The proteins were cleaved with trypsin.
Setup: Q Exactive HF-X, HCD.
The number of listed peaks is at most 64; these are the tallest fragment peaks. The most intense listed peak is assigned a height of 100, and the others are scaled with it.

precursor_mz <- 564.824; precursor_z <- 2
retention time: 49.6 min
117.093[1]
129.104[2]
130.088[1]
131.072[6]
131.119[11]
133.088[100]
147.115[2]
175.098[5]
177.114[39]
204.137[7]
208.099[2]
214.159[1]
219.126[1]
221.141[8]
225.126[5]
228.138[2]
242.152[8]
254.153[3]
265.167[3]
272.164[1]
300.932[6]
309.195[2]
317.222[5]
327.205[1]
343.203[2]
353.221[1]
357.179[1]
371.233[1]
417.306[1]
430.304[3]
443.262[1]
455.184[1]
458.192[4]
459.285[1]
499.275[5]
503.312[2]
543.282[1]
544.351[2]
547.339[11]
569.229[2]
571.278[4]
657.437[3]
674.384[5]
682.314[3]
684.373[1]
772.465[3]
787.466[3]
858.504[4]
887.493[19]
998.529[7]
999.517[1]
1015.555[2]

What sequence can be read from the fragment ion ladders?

Precursor record: m/z 564.824 | charge 2+ | neutral mass 1127.633 Da.

Here is the y series, read from the C-terminus and starting from water plus a proton (19.018):
y1 147.115: +128.097 = K
y2 204.137: +57.022 = G
y3 317.222: +113.085 = L/I
y4 430.304: +113.082 = L/I
y5 544.351: +114.047 = N
y6 657.437: +113.086 = L/I
y7 772.465: +115.028 = D
y8 887.493: +115.028 = D
y9 1015.555: +128.062 = Q
Subtracting the last y ion from MH+: 113.09 = L/I

Start at 1.007 (a proton) and follow the b series from the N-terminus:
b2 242.152: +241.145 = possibly L/I + Q
b3 357.179: +115.027 = D

This spectrum was matched to LQDDLNLLGK, which has a computed mass of 1127.619 Da. Note that the steps do not separate L from I.

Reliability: 99%
Annotation: 129.104 (y1-H2O+), 130.088 (y1-NH3+), 147.115 (y1+), 204.137 (y2+), 214.159 (a2+), 225.126 (b2-NH3+), 242.152 (b2+), 317.222 (y3+), 357.179 (b3+), 430.304 (y4+), 455.184 (b4-NH3+), 458.192 (DDLN internal), 499.275 (y9-H2O++), 544.351 (y5+), 657.437 (y6+), 682.314 (b6-NH3+), 772.465 (y7+), 887.493 (y8+), 998.529 (y9-NH3+), 1015.555 (y9+)
Likely also present: GTLAIGEELVK, 2+, precursor 565.33. Ions: 272.164 (b3+), 343.203 (b4+), 674.384 (y6+), 787.466 (y7+), 858.504 (y8+)